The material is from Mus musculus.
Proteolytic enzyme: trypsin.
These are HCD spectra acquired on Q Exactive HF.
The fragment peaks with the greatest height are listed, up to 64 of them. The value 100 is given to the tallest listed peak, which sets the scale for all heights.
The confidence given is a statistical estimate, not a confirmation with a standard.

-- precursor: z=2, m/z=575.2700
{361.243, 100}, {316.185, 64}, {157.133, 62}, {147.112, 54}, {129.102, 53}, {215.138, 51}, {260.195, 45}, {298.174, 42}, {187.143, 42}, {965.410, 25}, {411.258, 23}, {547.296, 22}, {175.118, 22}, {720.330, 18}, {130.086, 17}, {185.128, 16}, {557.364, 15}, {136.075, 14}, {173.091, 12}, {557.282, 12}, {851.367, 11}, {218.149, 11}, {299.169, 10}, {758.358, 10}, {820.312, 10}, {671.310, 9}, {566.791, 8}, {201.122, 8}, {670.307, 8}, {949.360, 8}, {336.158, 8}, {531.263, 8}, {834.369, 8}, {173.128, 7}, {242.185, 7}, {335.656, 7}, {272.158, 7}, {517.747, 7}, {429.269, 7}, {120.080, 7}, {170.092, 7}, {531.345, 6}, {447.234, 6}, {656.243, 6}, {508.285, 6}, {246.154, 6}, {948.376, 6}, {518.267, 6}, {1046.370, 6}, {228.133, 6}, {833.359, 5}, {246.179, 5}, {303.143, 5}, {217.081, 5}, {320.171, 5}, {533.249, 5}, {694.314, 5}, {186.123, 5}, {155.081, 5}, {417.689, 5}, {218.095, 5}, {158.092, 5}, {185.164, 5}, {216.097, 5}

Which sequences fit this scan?
1. AINMSDAHYK (confident, 99%)

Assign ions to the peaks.
y1 (147.112) | y3 (447.234) | y4 (518.267) | y6 (720.330) | y7 (851.367) | y8 (965.410) | b2 (185.128) | b3 (299.169) | y1-H2O (129.102) | y1-NH3 (130.086) | y7-H2O (833.359) | y8-NH3 (948.376) | a2 (157.133) | imm. Y (136.075)

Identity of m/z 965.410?
m/z 965.410 is y8: the last 8 residues (NMSDAHYK), charge 1+.